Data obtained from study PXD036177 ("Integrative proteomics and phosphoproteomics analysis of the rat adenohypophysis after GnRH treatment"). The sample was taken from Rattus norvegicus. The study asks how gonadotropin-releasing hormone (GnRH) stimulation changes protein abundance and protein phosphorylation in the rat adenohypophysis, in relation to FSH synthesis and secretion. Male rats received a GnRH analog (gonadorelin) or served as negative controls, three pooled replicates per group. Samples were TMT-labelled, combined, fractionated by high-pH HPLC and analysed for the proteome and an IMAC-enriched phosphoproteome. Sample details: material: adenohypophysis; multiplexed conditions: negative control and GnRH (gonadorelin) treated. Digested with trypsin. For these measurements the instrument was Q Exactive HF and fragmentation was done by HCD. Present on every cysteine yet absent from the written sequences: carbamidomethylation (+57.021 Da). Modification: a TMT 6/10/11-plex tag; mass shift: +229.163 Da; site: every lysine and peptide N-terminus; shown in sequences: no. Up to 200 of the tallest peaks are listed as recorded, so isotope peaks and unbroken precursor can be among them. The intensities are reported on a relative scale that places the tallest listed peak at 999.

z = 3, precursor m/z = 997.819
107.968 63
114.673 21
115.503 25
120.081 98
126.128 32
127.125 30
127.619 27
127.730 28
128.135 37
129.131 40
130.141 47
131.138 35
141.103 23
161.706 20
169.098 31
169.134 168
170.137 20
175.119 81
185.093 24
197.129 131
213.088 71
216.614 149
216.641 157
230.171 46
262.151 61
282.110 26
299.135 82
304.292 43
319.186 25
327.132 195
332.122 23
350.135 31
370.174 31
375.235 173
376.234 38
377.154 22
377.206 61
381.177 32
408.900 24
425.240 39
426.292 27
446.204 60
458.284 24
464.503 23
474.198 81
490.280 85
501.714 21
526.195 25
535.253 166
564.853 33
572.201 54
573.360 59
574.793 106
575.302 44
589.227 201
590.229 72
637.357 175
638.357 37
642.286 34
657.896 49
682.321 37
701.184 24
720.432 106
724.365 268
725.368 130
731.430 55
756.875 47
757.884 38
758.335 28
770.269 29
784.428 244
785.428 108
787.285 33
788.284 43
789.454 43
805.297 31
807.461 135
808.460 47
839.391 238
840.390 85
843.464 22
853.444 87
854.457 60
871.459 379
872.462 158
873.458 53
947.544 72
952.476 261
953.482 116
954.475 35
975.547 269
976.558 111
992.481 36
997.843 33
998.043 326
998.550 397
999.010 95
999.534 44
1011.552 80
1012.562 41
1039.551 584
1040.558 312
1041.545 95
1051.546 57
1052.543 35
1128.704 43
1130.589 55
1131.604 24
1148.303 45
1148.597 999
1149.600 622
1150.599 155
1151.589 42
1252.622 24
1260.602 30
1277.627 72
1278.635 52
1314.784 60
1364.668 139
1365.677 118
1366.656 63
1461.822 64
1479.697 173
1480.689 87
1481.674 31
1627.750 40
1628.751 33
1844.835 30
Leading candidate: M[Oxidation]LFFSPAPDNFDSEPVLDSFDLSR, confident
Modified residues: oxidation on M1
Molecular formula: C133[13C]4H200N29[15N]O43S
Monoisotopic mass: 2990.4211 Da
Bond coverage: 15 of 23
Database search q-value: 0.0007
Measured neutral mass: 2990.435 Da
Explained peaks:
- 1148.597: y10
- 1149.600: y10 isotope
- 1039.551: b7
- 871.459: b5
- 1040.558: b7 isotope
- 975.547: b7-CH4SO
- 724.365: y6
- 952.476: y8
- 784.428: b4
- 839.391: y7
- 589.227: internal PDNFD
- 327.132: internal PDN
- 637.357: b3
- 375.235: y3
- 1479.697: y13
- 169.134: internal PV-CO
- 872.462: b5 isotope
- 1150.599: y10 2nd isotope
- 1364.668: y12
- 807.461: b5-CH4SO
- 197.129: internal PV
- 725.368: y6 isotope
- 1365.677: y12 isotope
- 953.482: y8 isotope
- 976.558: b7-CH4SO isotope
- 785.428: b4 isotope
- 720.432: b4-CH4SO
- 120.081: immonium F
- 853.444: b5-H2O
- 1480.689: y13 isotope
- 840.390: y7 isotope
- 474.198: internal PDNF
- 175.119: y1
- 1011.552: a7
- 590.229: internal PDNFD isotope
- 213.088: internal PD
- 262.151: y2
- 377.206: b1
- 573.360: b3-CH4SO
- 1051.546: y9
- 1130.589: y10-H2O
- 873.458: b5 2nd isotope
- 808.460: b5-CH4SO isotope
- 130.141: tag reporter
- 230.171: tag ion
- 1012.562: a7 isotope
- 129.131: tag reporter
- 425.240: internal PVLD
- 376.234: y3 isotope
- 128.135: tag reporter
- 638.357: b3 isotope
- 131.138: tag reporter
- 1052.543: y9 isotope
- 642.286: internal PAPDNF
- 381.177: internal PAPD
- 126.128: tag reporter
- 350.135: internal FDS
- 169.098: internal PA
- 1260.602: y11-NH3
- 127.125: tag reporter
- 426.292: b2-CH4SO
- 185.093: internal SP
- 141.103: internal PA-CO
- 332.122: internal FDS-H2O
- 843.464: a5
- 170.137: internal PV-CO isotope